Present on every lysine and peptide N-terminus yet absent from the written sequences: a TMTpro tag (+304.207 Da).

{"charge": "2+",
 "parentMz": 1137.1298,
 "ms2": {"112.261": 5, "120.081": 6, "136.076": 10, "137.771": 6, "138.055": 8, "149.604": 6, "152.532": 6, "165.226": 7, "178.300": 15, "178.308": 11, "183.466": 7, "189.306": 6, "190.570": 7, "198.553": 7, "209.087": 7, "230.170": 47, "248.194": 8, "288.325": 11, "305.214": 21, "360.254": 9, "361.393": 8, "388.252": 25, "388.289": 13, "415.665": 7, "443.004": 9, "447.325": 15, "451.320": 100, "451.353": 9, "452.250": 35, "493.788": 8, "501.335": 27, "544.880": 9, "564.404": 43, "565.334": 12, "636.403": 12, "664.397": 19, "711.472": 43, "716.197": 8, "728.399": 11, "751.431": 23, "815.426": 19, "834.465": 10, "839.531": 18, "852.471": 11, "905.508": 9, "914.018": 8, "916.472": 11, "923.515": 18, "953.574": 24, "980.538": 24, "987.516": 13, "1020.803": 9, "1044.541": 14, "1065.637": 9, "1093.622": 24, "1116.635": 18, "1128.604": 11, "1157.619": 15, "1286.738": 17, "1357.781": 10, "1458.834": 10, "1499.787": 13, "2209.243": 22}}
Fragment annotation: 120.081 (imm(F)) | 136.076 (imm(Y)) | 305.214 (whole tag) | 451.320 (y1) | 452.250 (b1) | 501.335 (b2-CH4SO) | 564.404 (y2) | 565.334 (b2) | 664.397 (b3-CH4SO) | 711.472 (y3) | 728.399 (b3) | 751.431 (b4-CH4SO) | 815.426 (b4) | 839.531 (y4) | 916.472 (b5) | 923.515 (b6-CH4SO) | 953.574 (y5) | 980.538 (b7-CH4SO) | 987.516 (b6) | 1044.541 (b7) | 1093.622 (b8-CH4SO) | 1116.635 (y6) | 1157.619 (b8) | 1286.738 (y8) | 1357.781 (y9) | 1458.834 (y10)
Candidates:
  M(+15.99)IYSTAGLYNQFIK | 0.99
PTMs: oxidation on M1
Formula: C93[13C]14H167N19[15N]4O28S
Precursor mass error: +1.2 ppm
Intensity explained: 60%
Cleavages seen: 13 of 13
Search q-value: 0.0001
Source protein: Ryanodine receptor 1 (Ryr1, E9PZQ0)
Position in protein: 404-417
Species: Mus musculus
Precursor neutral mass: 2272.245 Da

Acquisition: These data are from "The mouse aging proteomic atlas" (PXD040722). organism=Mus musculus. Recorded for this sample: strain: C57BL/6J; genotype: wild type; mixed in run: ages 6, 15, 24 and 30 months. Peptides were generated by digestion with trypsin. Mass spectrometer: Orbitrap Fusion Lumos.